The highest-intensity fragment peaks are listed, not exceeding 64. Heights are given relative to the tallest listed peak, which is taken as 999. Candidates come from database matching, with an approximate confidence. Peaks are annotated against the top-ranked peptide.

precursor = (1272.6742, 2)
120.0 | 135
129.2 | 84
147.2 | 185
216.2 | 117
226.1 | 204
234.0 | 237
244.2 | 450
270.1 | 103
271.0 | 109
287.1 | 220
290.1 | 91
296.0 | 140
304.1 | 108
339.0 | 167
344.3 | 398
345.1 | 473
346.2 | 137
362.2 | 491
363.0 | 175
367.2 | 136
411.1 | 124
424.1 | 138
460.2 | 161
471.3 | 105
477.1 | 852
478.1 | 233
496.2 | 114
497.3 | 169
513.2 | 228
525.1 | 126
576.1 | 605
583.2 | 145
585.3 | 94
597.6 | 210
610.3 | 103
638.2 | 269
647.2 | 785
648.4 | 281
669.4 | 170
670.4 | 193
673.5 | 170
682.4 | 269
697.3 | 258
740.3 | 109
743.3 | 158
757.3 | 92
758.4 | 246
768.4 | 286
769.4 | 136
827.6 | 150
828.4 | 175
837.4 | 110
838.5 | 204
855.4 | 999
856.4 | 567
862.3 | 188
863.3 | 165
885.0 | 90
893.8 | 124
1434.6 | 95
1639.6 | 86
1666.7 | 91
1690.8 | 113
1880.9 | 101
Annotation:
120.0  immonium F
147.2  y1
234.0  y2
271.0  b2
345.1  y3-NH3
362.2  y3
363.0  y3 13C
367.2  b3-NH3
460.2  y4-NH3
477.1  y4
478.1  y4 13C
496.2  b4-NH3
513.2  b4
576.1  y5
647.2  y6
682.4  b13^2+
697.3  b6
740.3  a7
757.3  y7-H2O
768.4  b7
769.4  b7 13C
837.4  b8-H2O
838.5  b8-NH3
855.4  b8
856.4  b8 13C
862.3  y8
1434.6  b14
1880.9  b18-NH3
Proposed peptide: NRLEALASPQIVAAFTSQAVDQSK (prob. 99%)
Formula: C110H182N32O37 | Theoretical neutral mass: 2543.3344 Da | Precursor error: -0.2 ppm | Matched intensity: 58% | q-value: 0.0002 | Observed mass: 2543.334 Da

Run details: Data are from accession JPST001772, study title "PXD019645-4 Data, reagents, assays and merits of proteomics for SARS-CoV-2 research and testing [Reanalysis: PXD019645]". Proteolysis was carried out with trypsin. Instrument for these spectra: Orbitrap Fusion Lumos. Low-resolution MS/MS; allow 0.5 m/z on fragment masses.